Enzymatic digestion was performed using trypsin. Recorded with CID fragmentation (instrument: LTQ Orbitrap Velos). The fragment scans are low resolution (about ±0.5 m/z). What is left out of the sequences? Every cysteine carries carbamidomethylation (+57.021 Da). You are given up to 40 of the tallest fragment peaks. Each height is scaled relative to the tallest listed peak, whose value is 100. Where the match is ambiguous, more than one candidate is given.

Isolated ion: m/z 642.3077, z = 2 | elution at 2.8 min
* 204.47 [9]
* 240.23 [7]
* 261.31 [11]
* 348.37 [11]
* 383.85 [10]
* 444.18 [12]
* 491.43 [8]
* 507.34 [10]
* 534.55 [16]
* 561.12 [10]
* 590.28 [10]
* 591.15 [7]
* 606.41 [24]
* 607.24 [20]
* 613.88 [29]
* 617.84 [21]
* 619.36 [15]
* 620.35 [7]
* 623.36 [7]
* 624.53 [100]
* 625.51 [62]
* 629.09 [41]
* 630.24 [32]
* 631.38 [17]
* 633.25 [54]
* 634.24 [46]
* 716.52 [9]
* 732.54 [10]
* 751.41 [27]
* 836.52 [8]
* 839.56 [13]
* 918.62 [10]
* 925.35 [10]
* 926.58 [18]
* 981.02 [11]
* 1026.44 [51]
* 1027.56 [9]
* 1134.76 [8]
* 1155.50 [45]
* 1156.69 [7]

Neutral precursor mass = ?
Evaluating 2 × (m/z − 1.00728) gives 1282.601 Da.

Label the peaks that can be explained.
  261.31 y3+
  348.37 y4+
  751.41 y9+
  925.35 y11+
  1026.44 y12+
  1155.50 y13+
  590.28 b6+
  240.23 b2-H2O+
  633.25 p-H2O++
  1027.56 y12+ 13C
  1156.69 y13+ 13C

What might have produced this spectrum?
KETSSGSTGTSGGK, 99%